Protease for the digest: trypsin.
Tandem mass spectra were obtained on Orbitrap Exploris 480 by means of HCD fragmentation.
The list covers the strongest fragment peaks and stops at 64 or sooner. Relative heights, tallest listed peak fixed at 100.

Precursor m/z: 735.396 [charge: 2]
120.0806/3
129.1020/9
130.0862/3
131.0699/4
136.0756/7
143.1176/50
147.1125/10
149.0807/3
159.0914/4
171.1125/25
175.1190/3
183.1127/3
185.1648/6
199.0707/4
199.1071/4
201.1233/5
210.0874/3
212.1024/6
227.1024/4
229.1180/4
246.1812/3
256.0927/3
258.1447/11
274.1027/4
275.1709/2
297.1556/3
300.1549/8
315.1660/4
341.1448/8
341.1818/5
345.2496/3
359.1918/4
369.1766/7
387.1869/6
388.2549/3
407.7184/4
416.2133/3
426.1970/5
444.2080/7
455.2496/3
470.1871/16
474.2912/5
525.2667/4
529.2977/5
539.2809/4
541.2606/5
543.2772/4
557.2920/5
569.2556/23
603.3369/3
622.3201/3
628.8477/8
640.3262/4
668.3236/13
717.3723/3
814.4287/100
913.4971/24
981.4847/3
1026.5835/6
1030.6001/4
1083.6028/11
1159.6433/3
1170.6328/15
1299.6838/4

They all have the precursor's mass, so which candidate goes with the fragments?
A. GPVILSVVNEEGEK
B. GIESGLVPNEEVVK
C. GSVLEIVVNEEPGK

Candidate B. Matched b and y ions per candidate: 1 for A, 18 for B and 2 for C.

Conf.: 99%
Fragment matches: 147.11 [y1] | 246.18 [y2] | 345.25 [y3] | 474.29 [y4] | 603.34 [y5] | 717.37 [y6] | 814.43 [y7] | 407.72 [y7²⁺] | 913.50 [y8] | 1026.58 [y9] | 1083.60 [y10] | 1170.63 [y11] | 1299.68 [y12] | 171.11 [b2] | 300.15 [b3] | 387.19 [b4] | 444.21 [b5] | 557.29 [b6] | 129.10 [y1-H2O] | 130.09 [y1-NH3] | 369.18 [b4-H2O] | 426.20 [b5-H2O] | 539.28 [b6-H2O] | 143.12 [a2] | 359.19 [a4] | 416.21 [a5] | 529.30 [a6] | 201.12 [internal-EV-CO] | 212.10 [internal-PN] | 229.12 [internal-EV] | 256.09 [internal-ESG-H2O] | 258.14 [internal-SGL] | 274.10 [internal-ESG] | 341.14 [internal-PNE] | 470.19 [internal-PNEE] | 569.26 [internal-PNEEV] | 668.32 [internal-PNEEVV]